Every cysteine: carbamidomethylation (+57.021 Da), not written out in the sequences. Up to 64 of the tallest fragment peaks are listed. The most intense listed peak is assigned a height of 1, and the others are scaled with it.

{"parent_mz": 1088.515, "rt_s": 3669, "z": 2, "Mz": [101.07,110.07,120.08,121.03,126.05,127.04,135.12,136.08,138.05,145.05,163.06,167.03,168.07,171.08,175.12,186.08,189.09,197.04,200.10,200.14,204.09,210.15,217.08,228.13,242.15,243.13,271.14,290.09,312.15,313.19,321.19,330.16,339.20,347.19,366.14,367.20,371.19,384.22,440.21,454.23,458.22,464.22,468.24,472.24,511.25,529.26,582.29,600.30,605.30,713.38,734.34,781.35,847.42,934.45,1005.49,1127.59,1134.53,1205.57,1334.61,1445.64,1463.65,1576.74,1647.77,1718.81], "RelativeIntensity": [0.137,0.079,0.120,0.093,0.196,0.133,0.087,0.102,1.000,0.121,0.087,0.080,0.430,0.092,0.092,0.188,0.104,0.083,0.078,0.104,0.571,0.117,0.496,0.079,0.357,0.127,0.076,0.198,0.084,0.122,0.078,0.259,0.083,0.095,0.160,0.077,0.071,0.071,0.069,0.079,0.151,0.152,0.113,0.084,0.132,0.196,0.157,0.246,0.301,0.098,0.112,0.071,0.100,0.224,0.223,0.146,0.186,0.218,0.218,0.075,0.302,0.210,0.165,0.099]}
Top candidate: SELQAALEEAEASLEHEEGK[Label:13C(6)] - 0.90
Molecular formula: C84[13C]6H144N24O38
Bond coverage: 17 of 19
Source protein: Myosin-1 (Myh1, Q5SX40)
Observed mass: 2175.015 Da
Order not shown by the fragments: S1-E2, G19-K20
Interpreted peaks:
101.07  imm(Q)
110.07  imm(H)
135.12  y1-H2O
189.09  a2
200.10  internal-QA
210.15  y2
217.08  b2
242.15  internal-LQ
243.13  internal-EL
271.14  internal-QAA
312.15  b3-H2O
313.19  internal-LQA
321.19  y3-H2O
330.16  b3
339.20  y3
371.19  internal-ELQ
384.22  internal-LQAA
440.21  b4-H2O
458.22  b4
468.24  y4
511.25  b5-H2O
529.26  b5
582.29  b6-H2O
600.30  b6
605.30  y5
713.38  b7
734.34  y6
847.42  y7
934.45  y8
1005.49  y9
1134.53  y10
1205.57  y11
1334.61  y12
1445.64  y13-H2O
1463.65  y13
1576.74  y14
1647.77  y15
1718.81  y16

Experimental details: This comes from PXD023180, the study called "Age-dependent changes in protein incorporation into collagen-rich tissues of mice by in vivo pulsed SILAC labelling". Source organism: Mus musculus. Sample conditions: treatment: pulsed SILAC heavy lysine diet. For digestion, trypsin was used. The technique used to fragment the peptides was HCD.